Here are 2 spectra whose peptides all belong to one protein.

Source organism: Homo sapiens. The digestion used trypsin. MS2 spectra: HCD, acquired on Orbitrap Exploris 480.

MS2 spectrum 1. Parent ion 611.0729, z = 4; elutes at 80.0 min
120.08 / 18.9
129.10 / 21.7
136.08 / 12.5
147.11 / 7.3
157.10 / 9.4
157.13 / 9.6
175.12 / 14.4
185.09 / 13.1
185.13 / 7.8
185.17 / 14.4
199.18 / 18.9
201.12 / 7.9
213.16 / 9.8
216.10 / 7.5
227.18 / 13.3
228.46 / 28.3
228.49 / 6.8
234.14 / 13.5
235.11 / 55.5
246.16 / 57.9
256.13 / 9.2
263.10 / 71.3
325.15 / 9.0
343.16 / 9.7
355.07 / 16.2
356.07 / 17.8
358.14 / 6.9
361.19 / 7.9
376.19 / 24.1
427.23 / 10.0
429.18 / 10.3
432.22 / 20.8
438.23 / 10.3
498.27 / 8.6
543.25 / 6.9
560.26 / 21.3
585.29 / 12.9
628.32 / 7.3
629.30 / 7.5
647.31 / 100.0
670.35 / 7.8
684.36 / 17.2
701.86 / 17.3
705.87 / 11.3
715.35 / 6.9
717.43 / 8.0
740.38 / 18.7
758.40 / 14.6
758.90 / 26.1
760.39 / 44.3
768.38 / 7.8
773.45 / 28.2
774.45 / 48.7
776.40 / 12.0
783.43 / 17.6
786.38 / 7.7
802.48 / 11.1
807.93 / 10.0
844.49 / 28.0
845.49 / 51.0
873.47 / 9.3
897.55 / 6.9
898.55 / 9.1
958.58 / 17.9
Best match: SPASIEVVKPMEAASAILSQADAR
Chance of being right: 0.99
Ions assigned:
120.08 / 18.9 ?
129.10 / 21.7 ?
136.08 / 12.5 ?
147.11 / 7.3 ?
157.10 / 9.4 a2+
157.13 / 9.6 ?
175.12 / 14.4 y1+
185.09 / 13.1 b2+
185.13 / 7.8 ?
185.17 / 14.4 ?
199.18 / 18.9 ?
201.12 / 7.9 ?
213.16 / 9.8 ?
216.10 / 7.5 ?
227.18 / 13.3 ?
228.46 / 28.3 ?
228.49 / 6.8 ?
234.14 / 13.5 ?
235.11 / 55.5 ?
246.16 / 57.9 y2+
256.13 / 9.2 b3+
263.10 / 71.3 ?
325.15 / 9.0 b4-H2O+
343.16 / 9.7 b4+
355.07 / 16.2 ?
356.07 / 17.8 ?
358.14 / 6.9 PME internal
361.19 / 7.9 y3+
376.19 / 24.1 ?
427.23 / 10.0 ?
429.18 / 10.3 PMEA internal
432.22 / 20.8 y4+
438.23 / 10.3 b5-H2O+
498.27 / 8.6 ?
543.25 / 6.9 y5-NH3+
560.26 / 21.3 ?
585.29 / 12.9 b6+
628.32 / 7.3 ?
629.30 / 7.5 y6-H2O+
647.31 / 100.0 y6+
670.35 / 7.8 b13++
684.36 / 17.2 b7+
701.86 / 17.3 ?
705.87 / 11.3 b14++
715.35 / 6.9 ?
717.43 / 8.0 ?
740.38 / 18.7 b15-H2O++
758.40 / 14.6 ?
758.90 / 26.1 ?
760.39 / 44.3 y7+
768.38 / 7.8 ?
773.45 / 28.2 ?
774.45 / 48.7 ?
776.40 / 12.0 ?
783.43 / 17.6 b8+
786.38 / 7.7 ?
802.48 / 11.1 ?
807.93 / 10.0 ?
844.49 / 28.0 ?
845.49 / 51.0 ?
873.47 / 9.3 y8+
897.55 / 6.9 ?
898.55 / 9.1 ?
958.58 / 17.9 ?

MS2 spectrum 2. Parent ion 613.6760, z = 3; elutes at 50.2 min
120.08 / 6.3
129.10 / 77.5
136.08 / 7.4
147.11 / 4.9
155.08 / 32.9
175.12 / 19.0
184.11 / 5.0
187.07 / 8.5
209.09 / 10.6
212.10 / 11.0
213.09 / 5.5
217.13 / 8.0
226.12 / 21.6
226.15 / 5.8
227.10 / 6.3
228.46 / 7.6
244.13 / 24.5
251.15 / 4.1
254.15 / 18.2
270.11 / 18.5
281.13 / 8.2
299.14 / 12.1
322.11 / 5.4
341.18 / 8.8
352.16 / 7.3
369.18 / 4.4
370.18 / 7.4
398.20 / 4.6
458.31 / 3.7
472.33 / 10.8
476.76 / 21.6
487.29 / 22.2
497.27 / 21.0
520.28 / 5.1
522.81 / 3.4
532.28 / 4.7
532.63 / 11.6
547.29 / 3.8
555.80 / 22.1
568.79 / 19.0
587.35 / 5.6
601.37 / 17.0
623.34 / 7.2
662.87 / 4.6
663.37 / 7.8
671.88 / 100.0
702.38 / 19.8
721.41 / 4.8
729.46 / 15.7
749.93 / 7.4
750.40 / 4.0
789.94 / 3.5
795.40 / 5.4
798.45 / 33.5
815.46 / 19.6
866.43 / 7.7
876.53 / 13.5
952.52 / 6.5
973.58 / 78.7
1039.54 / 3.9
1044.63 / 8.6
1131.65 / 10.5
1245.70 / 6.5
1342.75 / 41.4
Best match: KDPGVPNSAPFKEALLR
Chance of being right: 0.99
Ions assigned:
120.08 / 6.3 Imm-F
129.10 / 77.5 ?
136.08 / 7.4 ?
147.11 / 4.9 ?
155.08 / 32.9 PG internal
175.12 / 19.0 y1+
184.11 / 5.0 PN-CO internal
187.07 / 8.5 ?
209.09 / 10.6 ?
212.10 / 11.0 PN internal
213.09 / 5.5 DP internal
217.13 / 8.0 ?
226.12 / 21.6 b2-H2O+
226.15 / 5.8 ?
227.10 / 6.3 b2-NH3+
228.46 / 7.6 ?
244.13 / 24.5 b2+
251.15 / 4.1 ?
254.15 / 18.2 PGV internal
270.11 / 18.5 DPG internal
281.13 / 8.2 PNS-H2O internal
299.14 / 12.1 PNS internal
322.11 / 5.4 ?
341.18 / 8.8 b3+
352.16 / 7.3 ?
369.18 / 4.4 DPGV internal
370.18 / 7.4 PNSA internal
398.20 / 4.6 b4+
458.31 / 3.7 ?
472.33 / 10.8 y4+
476.76 / 21.6 ?
487.29 / 22.2 y8++
497.27 / 21.0 b5+
520.28 / 5.1 ?
522.81 / 3.4 y9++
532.28 / 4.7 ?
532.63 / 11.6 y15+++
547.29 / 3.8 ?
555.80 / 22.1 ?
568.79 / 19.0 ?
587.35 / 5.6 ?
601.37 / 17.0 y5+
623.34 / 7.2 ?
662.87 / 4.6 y12-H2O++
663.37 / 7.8 ?
671.88 / 100.0 y12++
702.38 / 19.8 ?
721.41 / 4.8 y13++
729.46 / 15.7 y6+
749.93 / 7.4 y14++
750.40 / 4.0 ?
789.94 / 3.5 y15-NH3++
795.40 / 5.4 b8+
798.45 / 33.5 y15++
815.46 / 19.6 ?
866.43 / 7.7 b9+
876.53 / 13.5 y7+
952.52 / 6.5 ?
973.58 / 78.7 y8+
1039.54 / 3.9 ?
1044.63 / 8.6 y9+
1131.65 / 10.5 y10+
1245.70 / 6.5 y11+
1342.75 / 41.4 y12+

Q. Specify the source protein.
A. Guanine nucleotide-binding protein-like 3 (GNL3, Q9BVP2).

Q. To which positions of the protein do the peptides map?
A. KDPGVPNSAPFKEALLR (46-62), SPASIEVVKPMEAASAILSQADAR (324-347).

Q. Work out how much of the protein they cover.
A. Coverage = 41/549 residues = 7%.